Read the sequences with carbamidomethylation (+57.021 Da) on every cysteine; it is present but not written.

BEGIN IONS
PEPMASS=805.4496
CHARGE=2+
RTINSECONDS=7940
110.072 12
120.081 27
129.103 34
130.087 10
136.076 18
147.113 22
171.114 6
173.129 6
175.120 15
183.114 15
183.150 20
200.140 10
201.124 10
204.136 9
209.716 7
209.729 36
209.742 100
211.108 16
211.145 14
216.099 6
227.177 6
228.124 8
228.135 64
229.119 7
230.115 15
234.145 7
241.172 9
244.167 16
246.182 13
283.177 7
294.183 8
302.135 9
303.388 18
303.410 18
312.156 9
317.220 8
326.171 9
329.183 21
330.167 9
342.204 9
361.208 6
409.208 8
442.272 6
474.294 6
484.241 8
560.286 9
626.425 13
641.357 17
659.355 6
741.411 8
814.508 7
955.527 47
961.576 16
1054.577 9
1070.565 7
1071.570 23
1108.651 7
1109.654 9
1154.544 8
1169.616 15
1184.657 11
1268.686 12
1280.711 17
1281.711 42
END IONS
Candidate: VTEATFFSTPLVLGK (prob. 99%)
Mods: none; Molecular formula: C76H120N16O22; Explained intensity: 22%; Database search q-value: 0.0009; From protein: Malate dehydrogenase, mitochondrial (Mdh2, Q9VEB1); Position in protein: 282-296; Termini: one end was not made by the enzyme
Annotated peaks:
immonium F 120.081
y(1)-H2O 129.103
y(1)-NH3 130.087
y(1) 147.113
a(2) 173.129
b(2)-H2O 183.114
b(2) 201.124
y(2) 204.136
b(3)-H2O 312.156
y(3) 317.220
b(3) 330.167
b(5)-H2O 484.241
y(6) 626.425
y(8) 814.508
y(9) 961.576
y(10) 1108.651
y(10) isotope 1109.654

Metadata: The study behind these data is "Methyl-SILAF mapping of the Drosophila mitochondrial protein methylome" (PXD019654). Sample: Drosophila melanogaster. The digestion used trypsin. The experiment used HCD for fragmentation.